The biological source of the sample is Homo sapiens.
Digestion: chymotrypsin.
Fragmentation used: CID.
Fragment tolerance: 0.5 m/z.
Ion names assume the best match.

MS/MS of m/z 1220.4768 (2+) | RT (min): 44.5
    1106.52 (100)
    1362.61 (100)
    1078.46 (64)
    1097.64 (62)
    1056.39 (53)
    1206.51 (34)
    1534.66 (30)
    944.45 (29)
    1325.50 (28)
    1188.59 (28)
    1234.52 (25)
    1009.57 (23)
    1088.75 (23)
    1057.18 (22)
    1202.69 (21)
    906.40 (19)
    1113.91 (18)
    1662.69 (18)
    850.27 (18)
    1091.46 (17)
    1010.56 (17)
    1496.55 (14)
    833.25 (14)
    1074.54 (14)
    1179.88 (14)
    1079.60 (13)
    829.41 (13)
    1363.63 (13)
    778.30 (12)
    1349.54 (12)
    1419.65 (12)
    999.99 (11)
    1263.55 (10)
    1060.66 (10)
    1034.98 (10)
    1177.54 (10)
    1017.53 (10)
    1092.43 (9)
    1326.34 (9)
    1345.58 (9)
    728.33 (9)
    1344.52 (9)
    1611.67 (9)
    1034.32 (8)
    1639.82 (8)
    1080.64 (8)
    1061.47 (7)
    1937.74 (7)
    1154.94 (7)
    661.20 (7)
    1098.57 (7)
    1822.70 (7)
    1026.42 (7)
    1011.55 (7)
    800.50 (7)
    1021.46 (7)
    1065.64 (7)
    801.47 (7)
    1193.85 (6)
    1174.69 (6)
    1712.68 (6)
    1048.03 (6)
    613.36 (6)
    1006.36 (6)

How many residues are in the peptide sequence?
A total of 21 residues.

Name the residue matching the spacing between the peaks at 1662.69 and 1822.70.
The separation is 160.01, consistent with cysteine (C) with carbamidomethylation at residue mass 160.03.

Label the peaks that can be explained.
778.30 [y6], 906.40 [y7 +Q], 1021.46 [y8 +D], 1078.46 [y9 +G], 1177.54 [y10 +V], 1234.52 [y11 +G], 1349.54 [y12 +D], 1496.55 [y13 +M[+15.9949]], 1611.67 [y14 +D], 1712.68 [y15 +T], 1056.39 [y18 2+ +QRD], 1113.91 [y19 2+ +D], 613.36 [b5], 728.33 [b6 +D], 829.41 [b7 +T], 944.45 [b8 +D], 1091.46 [b9 +M[+15.9949]], 1206.51 [b10 +D], 1263.55 [b11 +G], 1362.61 [b12 +V], 1419.65 [b13 +G], 1534.66 [b14 +D], 1662.69 [b15 +Q], 1822.70 [b16 +C[+57.0215]], 1937.74 [b17 +D], 1026.42 [b18 2+ +N], 1106.52 [b19 2+ +C[+57.0215]], 1074.54 [b9-NH3], 1188.59 [b10-H2O], 1344.52 [b12-H2O], 1345.58 [b12-NH3], 1097.64 [b19-H2O 2+], 1079.60 [y9 isotope], 1092.43 [b9 isotope], 1363.63 [b12 isotope]

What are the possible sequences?
NVDQRDTDM[+15.9949]DGVGDQC[+57.0215]DNC[+57.0215]PL (prob. 0.99)